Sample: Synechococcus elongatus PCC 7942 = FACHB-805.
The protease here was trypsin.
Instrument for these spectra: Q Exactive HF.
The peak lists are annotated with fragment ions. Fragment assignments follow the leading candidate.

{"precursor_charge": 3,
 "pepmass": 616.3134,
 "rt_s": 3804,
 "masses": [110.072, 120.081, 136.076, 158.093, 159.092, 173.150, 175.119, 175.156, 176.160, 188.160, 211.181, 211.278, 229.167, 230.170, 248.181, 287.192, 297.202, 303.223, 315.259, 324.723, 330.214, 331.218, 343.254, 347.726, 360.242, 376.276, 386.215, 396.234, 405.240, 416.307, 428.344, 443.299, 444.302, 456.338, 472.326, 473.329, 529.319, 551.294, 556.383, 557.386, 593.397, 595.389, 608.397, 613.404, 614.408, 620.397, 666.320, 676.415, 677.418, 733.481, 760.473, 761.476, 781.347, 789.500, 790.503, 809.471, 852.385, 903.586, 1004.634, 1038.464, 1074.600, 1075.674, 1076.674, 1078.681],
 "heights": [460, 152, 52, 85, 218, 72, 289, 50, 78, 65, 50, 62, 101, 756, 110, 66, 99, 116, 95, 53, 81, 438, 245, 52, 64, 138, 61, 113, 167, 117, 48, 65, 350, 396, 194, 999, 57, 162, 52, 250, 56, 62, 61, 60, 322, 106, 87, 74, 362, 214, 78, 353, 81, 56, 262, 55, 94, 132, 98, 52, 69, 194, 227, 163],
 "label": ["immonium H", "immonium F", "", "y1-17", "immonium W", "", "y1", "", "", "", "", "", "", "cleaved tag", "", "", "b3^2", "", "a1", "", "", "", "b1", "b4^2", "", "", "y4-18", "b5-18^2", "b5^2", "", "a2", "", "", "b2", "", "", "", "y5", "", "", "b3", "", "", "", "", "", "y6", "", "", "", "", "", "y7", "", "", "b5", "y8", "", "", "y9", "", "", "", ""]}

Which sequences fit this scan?
[TMT6plex]-LLHTDWADDFSAAR (0.99)

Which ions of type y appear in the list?
y1, y5, y6, y7, y8 and y9.

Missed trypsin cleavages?
None were missed.

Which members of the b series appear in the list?
b1, b2, b3, b4 and b5.

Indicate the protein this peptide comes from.
TPR repeat-containing protein Synpcc7942_0270 (Synpcc7942_0270, P42460), residues 59 to 72.